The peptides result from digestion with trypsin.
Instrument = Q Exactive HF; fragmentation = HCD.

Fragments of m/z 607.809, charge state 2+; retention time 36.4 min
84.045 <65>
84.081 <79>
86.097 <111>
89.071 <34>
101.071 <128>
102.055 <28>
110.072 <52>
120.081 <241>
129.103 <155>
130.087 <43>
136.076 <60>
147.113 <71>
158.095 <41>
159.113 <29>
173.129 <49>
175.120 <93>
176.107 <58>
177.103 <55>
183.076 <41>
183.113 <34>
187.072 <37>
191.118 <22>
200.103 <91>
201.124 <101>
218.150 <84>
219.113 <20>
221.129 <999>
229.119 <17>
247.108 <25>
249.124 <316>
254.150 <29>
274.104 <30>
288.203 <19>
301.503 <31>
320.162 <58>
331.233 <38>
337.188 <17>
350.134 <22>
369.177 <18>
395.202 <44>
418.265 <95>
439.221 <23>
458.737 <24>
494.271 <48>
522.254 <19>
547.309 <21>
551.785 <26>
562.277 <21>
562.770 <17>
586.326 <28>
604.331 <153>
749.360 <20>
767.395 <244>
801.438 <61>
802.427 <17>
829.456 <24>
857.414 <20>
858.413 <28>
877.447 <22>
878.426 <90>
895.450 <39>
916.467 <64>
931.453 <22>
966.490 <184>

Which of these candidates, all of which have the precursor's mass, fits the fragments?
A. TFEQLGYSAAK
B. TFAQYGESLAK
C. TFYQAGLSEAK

TFAQYGESLAK, listed as B.

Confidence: confident
Matched peaks: y1+ = 147.113, y2+ = 218.150, y3+ = 331.233, y4+ = 418.265, y5+ = 547.309, y6+ = 604.331, y7+ = 767.395, y8+ = 895.450, y9+ = 966.490, b2+ = 249.124, b3+ = 320.162, y1-H2O+ = 129.103, y1-NH3+ = 130.087, y2-NH3+ = 201.124, y6-H2O+ = 586.326, y8-H2O+ = 877.447, y8-NH3+ = 878.426, y8-H2O++ = 439.221, a2+ = 221.129, internal GE = 187.072, internal FA-CO = 191.118, internal AQ = 200.103, internal FA = 219.113, internal GES = 274.104, internal YGE = 350.134, immonium E-H2O = 84.045, immonium K-NH3 = 84.081, immonium L/I = 86.097, immonium Q = 101.071, immonium E = 102.055, immonium F = 120.081, immonium Y = 136.076